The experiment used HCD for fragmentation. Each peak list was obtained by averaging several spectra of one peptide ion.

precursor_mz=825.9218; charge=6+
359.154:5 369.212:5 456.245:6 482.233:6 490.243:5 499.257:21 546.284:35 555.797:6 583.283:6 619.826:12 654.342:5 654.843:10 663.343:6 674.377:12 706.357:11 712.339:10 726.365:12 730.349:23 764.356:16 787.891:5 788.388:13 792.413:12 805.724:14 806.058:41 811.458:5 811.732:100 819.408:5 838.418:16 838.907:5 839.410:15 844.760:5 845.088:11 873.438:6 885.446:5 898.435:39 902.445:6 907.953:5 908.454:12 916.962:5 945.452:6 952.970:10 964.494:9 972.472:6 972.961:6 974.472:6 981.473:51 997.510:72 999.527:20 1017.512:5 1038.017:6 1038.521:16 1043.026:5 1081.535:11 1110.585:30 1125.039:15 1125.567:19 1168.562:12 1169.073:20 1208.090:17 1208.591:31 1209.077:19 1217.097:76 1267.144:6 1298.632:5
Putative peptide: TSGVHTFPAVLQSSGLYSLSSVVTVPSSSLGTQTYIC[+57.0215]NVNHKPSNTK
Probability: 99%
Not ruled out: n/a
PTMs: carbamidomethylation on C37
Calculated mass: 4949.4869 Da
Stretches of unproven order: T1-H5, P8-A9, S14-Y17, L19-T24, C37-H41, P43-K47
Ions assigned:
| m/z | ion |
|---|---|
| 811.73 | y22+++ |
| 1217.10 | y22++ |
| 997.51 | b10+ |
| 981.47 | y17++ |
| 898.44 | b9+ |
| 546.28 | y5+ |
| 1208.59 | y22-NH3++ |
| 1110.59 | b11+ |
| 730.35 | b7+ |
| 499.26 | b10++ |
| 1169.07 | y21++ 13C |
| 1209.08 | y22-NH3++ 13C |
| 1208.09 | y22-H2O++ |
| 838.42 | y14++ |
| 1125.04 | y20++ |
| 674.38 | y6+ |
| 908.45 | y8-NH3+ |
| 726.37 | b15-H2O++ |
| 619.83 | b12++ |
| 1168.56 | y21++ |
| 1081.54 | y19++ |
| 706.36 | y12++ |
| 845.09 | y23+++ 13C |
| 654.84 | b13-NH3++ |
| 712.34 | b7-H2O+ |
| 952.97 | y16++ |
| 964.49 | b19-H2O++ |
| 972.96 | y17-NH3++ |
| 972.47 | y17-H2O++ |
| 902.45 | y15++ |
| 482.23 | b5+ |
| 873.44 | b17++ |
| 1038.02 | y18++ |
| 583.28 | b6+ |
| 555.80 | b11++ |
| 663.34 | b13++ |
| 838.91 | y14++ 13C |
| 654.34 | b13-H2O++ |
| 1298.63 | y11+ |
| 844.76 | y23+++ |
| 907.95 | b18-H2O++ |
| 787.89 | y13++ |
| 490.24 | b10-H2O++ |
| 359.15 | int(PSSS) |
| 916.96 | b18++ |